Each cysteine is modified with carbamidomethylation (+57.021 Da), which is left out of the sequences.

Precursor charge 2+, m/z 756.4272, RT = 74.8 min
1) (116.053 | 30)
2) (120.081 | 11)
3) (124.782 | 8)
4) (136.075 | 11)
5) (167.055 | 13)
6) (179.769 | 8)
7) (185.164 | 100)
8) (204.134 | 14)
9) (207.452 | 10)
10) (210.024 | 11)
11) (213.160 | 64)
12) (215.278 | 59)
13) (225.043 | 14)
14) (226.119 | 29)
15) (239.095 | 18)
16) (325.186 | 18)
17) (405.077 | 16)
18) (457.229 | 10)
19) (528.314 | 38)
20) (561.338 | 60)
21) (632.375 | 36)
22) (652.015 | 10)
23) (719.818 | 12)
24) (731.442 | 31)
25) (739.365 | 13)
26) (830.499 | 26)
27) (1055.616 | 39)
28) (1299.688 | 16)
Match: LVEDPQVVAPFLGK
Confidence in the match: near certain
Competing matches: none close
Mods: none; Formula: C71H114N16O20; Explained intensity: 64%; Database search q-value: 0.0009; Order taken from the database: L1-V2, E3-D4, P5-V7, P10-L12, G13-K14
What each peak is: 120.081 (imm(F)), 185.164 (a2), 204.134 (y2), 213.160 (b2), 226.119 (internal PQ), 325.186 (internal PQV), 457.229 (b4), 528.314 (y10^2), 561.338 (y5), 632.375 (y6), 731.442 (y7), 1055.616 (y10), 1299.688 (y12)

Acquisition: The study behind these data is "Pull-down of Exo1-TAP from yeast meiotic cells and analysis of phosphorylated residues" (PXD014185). Taxon: Saccharomyces cerevisiae. TAP pull-down on IgG magnetic beads with benzonase, SDS-PAGE, Exo1-TAP band excised, in-gel trypsin/LysC digestion; nanoLC C18 91 min gradient, Q Exactive HF-X, top20 HCD DDA. Sample conditions: strain: VBD2070; material: meiotic cells; genotype: ndt80 deletion, Exo1-TAP, inducible CDC5; treatment: CDC5 induction; time: 8 h 15 min in meiosis (1 h 15 min after CDC5 induction); medium: sporulation medium; extract: Exo1-TAP pull-down, excised gel band. Protease used: trypsin. Data were collected with HCD fragmentation on Q Exactive HF-X.